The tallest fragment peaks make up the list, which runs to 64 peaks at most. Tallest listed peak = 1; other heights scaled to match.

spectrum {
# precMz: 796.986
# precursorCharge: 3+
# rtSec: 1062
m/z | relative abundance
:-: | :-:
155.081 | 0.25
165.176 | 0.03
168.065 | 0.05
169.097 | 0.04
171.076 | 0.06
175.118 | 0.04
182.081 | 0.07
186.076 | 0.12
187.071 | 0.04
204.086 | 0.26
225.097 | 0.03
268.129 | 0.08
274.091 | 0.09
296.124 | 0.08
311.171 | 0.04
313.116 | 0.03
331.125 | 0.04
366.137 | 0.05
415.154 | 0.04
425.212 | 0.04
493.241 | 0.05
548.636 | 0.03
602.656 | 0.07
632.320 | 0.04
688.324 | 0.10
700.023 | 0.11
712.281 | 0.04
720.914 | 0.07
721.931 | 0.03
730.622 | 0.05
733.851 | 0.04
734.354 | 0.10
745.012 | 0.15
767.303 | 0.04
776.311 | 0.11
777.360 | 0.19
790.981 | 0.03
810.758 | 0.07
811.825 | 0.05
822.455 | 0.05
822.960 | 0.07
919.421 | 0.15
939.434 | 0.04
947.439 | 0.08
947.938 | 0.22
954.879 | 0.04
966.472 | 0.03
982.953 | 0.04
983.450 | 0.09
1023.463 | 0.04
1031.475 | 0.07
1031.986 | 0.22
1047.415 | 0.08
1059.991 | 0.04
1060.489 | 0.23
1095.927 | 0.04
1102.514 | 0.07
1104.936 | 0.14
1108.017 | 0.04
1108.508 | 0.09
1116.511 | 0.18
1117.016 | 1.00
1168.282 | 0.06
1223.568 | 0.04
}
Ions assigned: 182.081 is y1 | 296.124 is y2 | 331.125 is b3 | 712.281 is b18++ | 776.311 is b20++ | 811.825 is b21++ | 1047.415 is b28++ | 313.116 is b3-H2O | 1095.927 is b29-NH3++ | 790.981 is prec-H2O+++
Possible identities:
* TDNAGDQHGGGGGGGGGAGAAGGGGGGENY (confidence 60%)
Observed mass: 2387.936 Da

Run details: Protease for the digest: trypsin. Fragmentation method: HCD.